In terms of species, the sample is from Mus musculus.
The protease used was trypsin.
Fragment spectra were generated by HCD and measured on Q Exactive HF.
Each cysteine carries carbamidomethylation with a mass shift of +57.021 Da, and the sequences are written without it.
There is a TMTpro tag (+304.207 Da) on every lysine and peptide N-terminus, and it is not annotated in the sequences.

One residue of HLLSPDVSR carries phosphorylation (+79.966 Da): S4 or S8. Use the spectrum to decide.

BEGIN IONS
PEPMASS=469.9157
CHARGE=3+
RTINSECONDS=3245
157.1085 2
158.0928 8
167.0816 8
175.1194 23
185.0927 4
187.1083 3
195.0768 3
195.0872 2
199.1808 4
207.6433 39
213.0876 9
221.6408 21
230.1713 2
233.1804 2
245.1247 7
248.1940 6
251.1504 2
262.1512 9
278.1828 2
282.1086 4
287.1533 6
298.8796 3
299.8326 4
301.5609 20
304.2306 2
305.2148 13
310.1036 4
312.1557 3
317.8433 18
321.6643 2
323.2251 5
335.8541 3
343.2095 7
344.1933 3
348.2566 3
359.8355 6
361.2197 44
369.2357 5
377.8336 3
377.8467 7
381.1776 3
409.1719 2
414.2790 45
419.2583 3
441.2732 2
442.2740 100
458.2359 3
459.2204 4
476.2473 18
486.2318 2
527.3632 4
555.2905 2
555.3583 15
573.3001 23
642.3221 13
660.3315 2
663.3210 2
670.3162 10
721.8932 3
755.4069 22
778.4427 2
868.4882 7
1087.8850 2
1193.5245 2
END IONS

A modification at S4 accounts for y3 at 361.2197, y4 at 476.2473 and y5 at 573.3001, whereas one at S8 does not. Answer: S4 (HLLS[+79.9663]PDVSR).

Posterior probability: 99%
Annotation: y1-H2O = 157.1085, y1-NH3 = 158.0928, y1 = 175.1194, internal-PD-CO = 185.0927, internal-VS = 187.1083, internal-PD = 213.0876, b1^2 = 221.6408, y2-NH3 = 245.1247, y2 = 262.1512, b2^2 = 278.1828, y5^2 = 287.1533, whole tag = 305.2148, internal-PDV = 312.1557, y6-H3PO4^2 = 321.6643, y3-H2O = 343.2095, y3-NH3 = 344.1933, y3 = 361.2197, b4-H3PO4^2 = 369.2357, a1 = 414.2790, b1 = 442.2740, y4-H2O = 458.2359, y4-NH3 = 459.2204, y4 = 476.2473, a2 = 527.3632, y5-H2O = 555.2905, b2 = 555.3583, y5 = 573.3001, y6-H3PO4 = 642.3221, y7-H3PO4 = 755.4069, y8-H3PO4 = 868.4882